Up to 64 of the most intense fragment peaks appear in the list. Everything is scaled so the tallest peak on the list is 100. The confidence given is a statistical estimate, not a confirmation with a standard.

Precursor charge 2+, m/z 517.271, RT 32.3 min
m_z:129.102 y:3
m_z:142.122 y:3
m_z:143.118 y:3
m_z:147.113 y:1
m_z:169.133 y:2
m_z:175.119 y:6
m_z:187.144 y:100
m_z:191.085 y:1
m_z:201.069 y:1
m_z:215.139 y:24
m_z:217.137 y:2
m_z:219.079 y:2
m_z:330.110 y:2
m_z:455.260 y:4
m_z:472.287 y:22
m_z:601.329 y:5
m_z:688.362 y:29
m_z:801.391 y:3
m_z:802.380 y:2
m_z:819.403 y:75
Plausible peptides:
#1 TIMSEPTVR 99%
Modifications: none; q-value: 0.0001; From protein: Alpha-2-macroglobulin (LOC127362163, A0A8P4KEH9); Residues: 719-727; Species: Dicentrarchus labrax; Measured neutral mass: 1032.527 Da; Order taken from the database: T1-I2, P6-V8
Marked peaks:
m_z:129.102 y:3 ann:?
m_z:142.122 y:3 ann:?
m_z:143.118 y:3 ann:?
m_z:147.113 y:1 ann:?
m_z:169.133 y:2 ann:?
m_z:175.119 y:6 ann:y1
m_z:187.144 y:100 ann:a2
m_z:191.085 y:1 ann:int(MS-CO)
m_z:201.069 y:1 ann:int(MS-H2O)
m_z:215.139 y:24 ann:b2
m_z:217.137 y:2 ann:?
m_z:219.079 y:2 ann:int(MS)
m_z:330.110 y:2 ann:?
m_z:455.260 y:4 ann:y4-NH3
m_z:472.287 y:22 ann:y4
m_z:601.329 y:5 ann:y5
m_z:688.362 y:29 ann:y6
m_z:801.391 y:3 ann:y7-H2O
m_z:802.380 y:2 ann:y7-NH3
m_z:819.403 y:75 ann:y7

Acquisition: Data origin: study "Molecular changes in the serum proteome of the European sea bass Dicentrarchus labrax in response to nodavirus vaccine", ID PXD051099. The biological source of the sample is Dicentrarchus labrax. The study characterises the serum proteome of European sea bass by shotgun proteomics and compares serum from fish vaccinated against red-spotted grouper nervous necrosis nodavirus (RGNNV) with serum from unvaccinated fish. Sample conditions: material: blood serum. Enzymatic digestion was performed using trypsin. What were the spectra measured on? Orbitrap Exploris 480.